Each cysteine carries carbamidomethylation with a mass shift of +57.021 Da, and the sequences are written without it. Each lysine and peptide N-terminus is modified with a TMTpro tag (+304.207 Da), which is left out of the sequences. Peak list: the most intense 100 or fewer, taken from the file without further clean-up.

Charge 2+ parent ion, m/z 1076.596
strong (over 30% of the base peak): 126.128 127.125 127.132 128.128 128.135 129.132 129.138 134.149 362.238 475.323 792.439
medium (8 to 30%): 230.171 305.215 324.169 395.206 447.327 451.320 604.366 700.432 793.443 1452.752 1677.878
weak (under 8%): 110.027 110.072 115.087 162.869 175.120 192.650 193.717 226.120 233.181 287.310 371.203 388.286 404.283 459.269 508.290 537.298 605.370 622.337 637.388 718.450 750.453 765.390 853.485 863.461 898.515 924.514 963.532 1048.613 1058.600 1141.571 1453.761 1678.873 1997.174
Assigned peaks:
175.120,y1+ +R
459.269,y4+ +ANV
622.337,y5+ +Y
792.439,y7+ +GI
1141.571,y10+ +SFD
1452.752,y13+ +PTI
1677.878,y15+ +PQ
362.238,b1+ +G
475.323,b2+ +L
700.432,b4+ +PQ
371.203,y3-NH3+
447.327,a2+
226.120,int. PQ
305.215,whole tag
126.128,reporter ion
127.125,reporter ion
127.132,reporter ion
128.128,reporter ion
128.135,reporter ion
129.132,reporter ion
129.138,reporter ion
134.149,reporter ion
793.443,y7+ M+1
1453.761,y13+ M+1
1678.873,y15+ M+1
Peptide call: GLPQPTISFDGIYANVR
Confidence: 0.99
Modified residues: only the fixed ones
Formula: C92[13C]7H155N23[15N]2O28
Explained intensity: 83%
Cleavages seen: 8 of 16
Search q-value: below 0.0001
Organism: Mus musculus

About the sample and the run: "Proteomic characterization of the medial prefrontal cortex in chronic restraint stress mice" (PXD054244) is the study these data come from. The material is from Mus musculus. Sample conditions: material: medial prefrontal cortex. The proteins were cleaved with trypsin. Instrument of acquisition: Orbitrap Fusion Lumos.